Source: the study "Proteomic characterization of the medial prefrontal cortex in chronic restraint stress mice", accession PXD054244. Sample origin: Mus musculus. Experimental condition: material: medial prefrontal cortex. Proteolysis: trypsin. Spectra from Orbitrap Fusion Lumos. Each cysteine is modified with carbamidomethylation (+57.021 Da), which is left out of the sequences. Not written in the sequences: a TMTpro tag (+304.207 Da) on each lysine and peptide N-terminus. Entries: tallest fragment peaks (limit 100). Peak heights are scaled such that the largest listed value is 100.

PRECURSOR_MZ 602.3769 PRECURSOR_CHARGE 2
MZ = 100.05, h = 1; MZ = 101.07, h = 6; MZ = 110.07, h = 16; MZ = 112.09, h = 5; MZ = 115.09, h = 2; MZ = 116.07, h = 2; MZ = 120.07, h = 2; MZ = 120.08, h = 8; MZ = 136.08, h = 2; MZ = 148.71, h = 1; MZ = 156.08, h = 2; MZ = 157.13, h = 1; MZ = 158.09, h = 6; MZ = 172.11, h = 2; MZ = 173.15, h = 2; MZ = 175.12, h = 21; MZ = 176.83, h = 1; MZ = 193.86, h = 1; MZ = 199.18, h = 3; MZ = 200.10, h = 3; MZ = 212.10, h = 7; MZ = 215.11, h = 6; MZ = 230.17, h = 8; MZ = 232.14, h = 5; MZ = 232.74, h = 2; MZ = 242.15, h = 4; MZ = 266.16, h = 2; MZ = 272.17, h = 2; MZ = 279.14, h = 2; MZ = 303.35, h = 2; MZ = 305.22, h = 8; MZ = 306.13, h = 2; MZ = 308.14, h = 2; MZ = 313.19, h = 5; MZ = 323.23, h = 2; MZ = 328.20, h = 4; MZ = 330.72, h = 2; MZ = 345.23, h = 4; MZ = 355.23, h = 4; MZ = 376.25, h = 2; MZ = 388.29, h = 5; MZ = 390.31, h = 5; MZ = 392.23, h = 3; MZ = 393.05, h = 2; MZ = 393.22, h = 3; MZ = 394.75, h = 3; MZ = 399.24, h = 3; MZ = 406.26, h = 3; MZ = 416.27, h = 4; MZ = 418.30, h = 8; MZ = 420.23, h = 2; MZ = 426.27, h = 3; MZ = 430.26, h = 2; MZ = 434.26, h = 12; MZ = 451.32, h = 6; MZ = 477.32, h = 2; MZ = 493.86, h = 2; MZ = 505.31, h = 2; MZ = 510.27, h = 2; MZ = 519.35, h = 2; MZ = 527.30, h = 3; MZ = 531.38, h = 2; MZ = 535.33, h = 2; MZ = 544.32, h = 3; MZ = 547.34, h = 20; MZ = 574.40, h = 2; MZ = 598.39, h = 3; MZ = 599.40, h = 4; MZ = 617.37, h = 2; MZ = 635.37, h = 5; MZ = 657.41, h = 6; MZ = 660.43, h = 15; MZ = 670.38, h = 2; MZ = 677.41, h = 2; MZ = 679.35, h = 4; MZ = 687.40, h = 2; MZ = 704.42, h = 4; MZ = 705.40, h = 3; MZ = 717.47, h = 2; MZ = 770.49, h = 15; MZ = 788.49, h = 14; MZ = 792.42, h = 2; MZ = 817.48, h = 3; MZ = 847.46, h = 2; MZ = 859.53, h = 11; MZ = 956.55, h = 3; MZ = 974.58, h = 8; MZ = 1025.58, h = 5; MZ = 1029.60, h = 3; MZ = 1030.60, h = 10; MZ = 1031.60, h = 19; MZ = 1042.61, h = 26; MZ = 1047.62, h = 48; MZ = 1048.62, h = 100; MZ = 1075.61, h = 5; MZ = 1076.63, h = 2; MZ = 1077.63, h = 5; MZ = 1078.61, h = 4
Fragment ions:
| m/z | ion |
|---|---|
| 175.12 | y1 |
| 547.34 | b2 |
| 660.43 | b3 |
| 770.49 | y7 |
| 788.49 | b4 |
| 434.26 | b1 |
| 859.53 | b5 |
| 305.22 | cleaved tag |
| 101.07 | immonium Q |
| 657.41 | y6 |
| 158.09 | y1-NH3 |
| 215.11 | y2-NH3 |
| 112.09 | immonium R-NH3 |
| 232.14 | y2 |
| 313.19 | internal-LQA |
| 416.27 | y4 |
| 242.15 | internal-AIG |
| 345.23 | y3 |
| 355.23 | internal-LLQ |
| 328.20 | y3-NH3 |
| 399.24 | y4-NH3 |
| 544.32 | y5 |
| 426.27 | internal-LLQA |
| 406.26 | a1 |
| 527.30 | y5-NH3 |
| 519.35 | a2 |
Proposed peptides:
#1 ELLQAIGR	0.99
Mods: only the fixed ones
Monoisotopic mass: 1202.7308 Da
Precursor mass error: +7.0 ppm
Matched intensity: 32%
Cleavages seen: 7 of 7
Protein match: Coiled-coil domain-containing protein 177 (Ccdc177, Q3UHB8)
Position in protein: 641-648
Residues whose order the peaks leave open: none